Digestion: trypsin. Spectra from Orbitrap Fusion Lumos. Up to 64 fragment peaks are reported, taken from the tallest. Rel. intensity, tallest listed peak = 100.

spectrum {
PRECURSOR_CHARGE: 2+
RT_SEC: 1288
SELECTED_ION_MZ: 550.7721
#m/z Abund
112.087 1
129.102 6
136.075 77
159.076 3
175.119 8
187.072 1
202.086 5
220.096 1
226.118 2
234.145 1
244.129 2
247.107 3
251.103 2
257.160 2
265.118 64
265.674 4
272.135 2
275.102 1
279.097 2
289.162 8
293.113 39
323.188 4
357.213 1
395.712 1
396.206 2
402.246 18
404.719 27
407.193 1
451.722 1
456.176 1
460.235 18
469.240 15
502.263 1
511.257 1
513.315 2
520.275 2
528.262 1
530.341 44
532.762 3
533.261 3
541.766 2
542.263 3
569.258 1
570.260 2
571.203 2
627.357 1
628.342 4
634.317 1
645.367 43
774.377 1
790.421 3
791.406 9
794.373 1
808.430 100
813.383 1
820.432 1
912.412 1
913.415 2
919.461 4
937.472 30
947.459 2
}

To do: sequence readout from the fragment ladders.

For the precursor at m/z 550.7721 in charge state 2+, the neutral mass is 1099.530 Da.

From the C-terminus, the y series, with water plus one proton (19.018) as its origin:
y1 175.119: +156.101 = R
y2 289.162: +114.043 = N
y3 402.246: +113.084 = L/I
y4 530.341: +128.095 = K
y5 645.367: +115.026 = D
y6 808.430: +163.063 = Y
y7 937.472: +129.042 = E
Last y -> MH+ (whole peptide): 163.06 = Y

Beginning at a proton (1.007), read the b ions from the N-terminus:
b2 293.113: +292.106 = maybe E + Y; order not shown
b3 456.176: +163.063 = Y
b4 571.203: +115.027 = D

Sequence matched: YEYDKLNR (theoretical mass 1099.530 Da). Note that the steps do not separate L from I.

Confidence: confident, 99%
Assignments: 175.119 = y1; 289.162 = y2; 402.246 = y3; 530.341 = y4; 265.674 = y4++; 645.367 = y5; 323.188 = y5++; 808.430 = y6; 404.719 = y6++; 937.472 = y7; 469.240 = y7++; 293.113 = b2; 456.176 = b3; 571.203 = b4; 272.135 = y2-NH3; 513.315 = y4-NH3; 257.160 = y4-NH3++; 627.357 = y5-H2O; 628.342 = y5-NH3; 790.421 = y6-H2O; 791.406 = y6-NH3; 395.712 = y6-H2O++; 396.206 = y6-NH3++; 919.461 = y7-H2O; 460.235 = y7-H2O++; 275.102 = b2-H2O; 794.373 = b6-H2O; 265.118 = a2; 541.766 = p-H2O++; 542.263 = p-NH3++; 244.129 = internal DK; 251.103 = internal YD-CO; 279.097 = internal YD; 357.213 = internal DKL; 407.193 = internal YDK; 520.275 = internal YDKL; 112.087 = immonium R-NH3; 136.075 = immonium Y